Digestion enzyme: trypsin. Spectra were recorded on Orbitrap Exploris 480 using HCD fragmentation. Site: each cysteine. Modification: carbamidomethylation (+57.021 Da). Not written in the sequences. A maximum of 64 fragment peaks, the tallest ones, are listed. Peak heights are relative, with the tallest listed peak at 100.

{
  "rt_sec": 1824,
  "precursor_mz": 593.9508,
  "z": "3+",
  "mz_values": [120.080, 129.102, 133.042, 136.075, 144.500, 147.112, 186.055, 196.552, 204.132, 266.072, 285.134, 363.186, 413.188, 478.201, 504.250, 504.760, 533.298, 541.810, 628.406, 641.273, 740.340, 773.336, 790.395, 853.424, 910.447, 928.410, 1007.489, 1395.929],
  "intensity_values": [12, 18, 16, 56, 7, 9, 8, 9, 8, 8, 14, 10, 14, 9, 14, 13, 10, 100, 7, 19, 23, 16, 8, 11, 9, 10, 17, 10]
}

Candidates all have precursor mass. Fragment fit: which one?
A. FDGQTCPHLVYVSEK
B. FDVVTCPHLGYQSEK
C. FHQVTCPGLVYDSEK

Answer: C

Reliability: 99%
Fragment matches: [(120.08, "immonium F"), (129.10, "y1-H2O"), (133.04, "immonium C(cam)"), (136.08, "immonium Y"), (147.11, "y1"), (285.13, "b2"), (363.19, "y3"), (413.19, "b3"), (504.25, "y9++"), (641.27, "y5"), (740.34, "y6"), (773.34, "b6"), (853.42, "y7"), (910.45, "y8"), (1007.49, "y9")]